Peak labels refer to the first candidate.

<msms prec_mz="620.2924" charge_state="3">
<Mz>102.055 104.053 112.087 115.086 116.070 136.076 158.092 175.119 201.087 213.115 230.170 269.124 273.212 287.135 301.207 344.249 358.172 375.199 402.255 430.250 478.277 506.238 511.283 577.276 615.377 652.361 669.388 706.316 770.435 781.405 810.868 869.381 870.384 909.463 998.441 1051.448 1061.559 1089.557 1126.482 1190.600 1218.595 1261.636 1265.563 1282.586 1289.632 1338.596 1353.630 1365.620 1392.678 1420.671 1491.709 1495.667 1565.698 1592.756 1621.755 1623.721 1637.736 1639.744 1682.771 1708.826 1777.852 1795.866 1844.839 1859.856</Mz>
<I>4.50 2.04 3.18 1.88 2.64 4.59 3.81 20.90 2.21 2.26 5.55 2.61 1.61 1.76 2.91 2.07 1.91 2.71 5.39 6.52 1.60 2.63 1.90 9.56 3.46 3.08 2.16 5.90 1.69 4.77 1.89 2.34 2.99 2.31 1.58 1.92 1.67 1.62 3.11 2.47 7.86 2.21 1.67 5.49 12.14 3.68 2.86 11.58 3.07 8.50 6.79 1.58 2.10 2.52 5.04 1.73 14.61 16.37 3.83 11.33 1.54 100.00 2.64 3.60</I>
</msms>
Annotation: 175.119 [y(1)]; 1289.632 [b(9)-CH4SO]; 1365.620 [y(11)-CH4SO]; 577.276 [int(REQY)]; 1420.671 [b(10)-CH4SO]; 1218.595 [b(8)-CH4SO]; 1491.709 [b(11)-CH4SO]; 430.250 [b(2)]; 706.316 [y(6)]; 230.170 [tag ion]; 1282.586 [b(8)]; 402.255 [a(2)]; 136.076 [immonium Y]; 102.055 [immonium E]; 158.092 [y(1)-NH3]; 112.087 [immonium R-NH3]; 1126.482 [y(9)]; 301.207 [b(1)]; 1353.630 [b(9)]; 375.199 [y(3)]; 506.238 [y(4)]; 869.381 [y(7)]; 669.388 [b(4)-CH4SO]; 104.053 [immonium M]; 358.172 [y(3)-NH3]; 287.135 [y(2)-NH3]; 1265.563 [b(8)-NH3]; 1089.557 [b(7)-CH4SO]; 273.212 [a(1)]
Call: [TMT6plex]-AEM[Oxidation]REQYEAMAER, 0.99
Mods: a TMT 6/10/11-plex tag on the N-terminus and oxidation on M3
Monoisotopic mass: 1857.8552 Da
Precursor error: +0.1 ppm
Matched intensity: 41%
Cleavages seen: 9 of 12
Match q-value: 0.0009
Organism: Homo sapiens
Specificity: one end was not made by the enzyme
Residues whose order the peaks leave open: M3-R4, E5-Q6, A11-E12

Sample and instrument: Species sampled: Homo sapiens. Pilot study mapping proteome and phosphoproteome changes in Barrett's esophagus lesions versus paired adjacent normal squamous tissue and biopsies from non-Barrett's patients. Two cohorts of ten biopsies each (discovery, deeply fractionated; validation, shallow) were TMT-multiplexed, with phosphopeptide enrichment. Sample conditions: material: esophageal biopsy; multiplexed: Barrett's esophagus, paired adjacent normal and non-Barrett's control biopsies. The peptides come from proteins digested with trypsin. The measurements were made on Q Exactive HF-X. Fragment peaks have been charge-reduced to 1+ wherever their charge could be determined.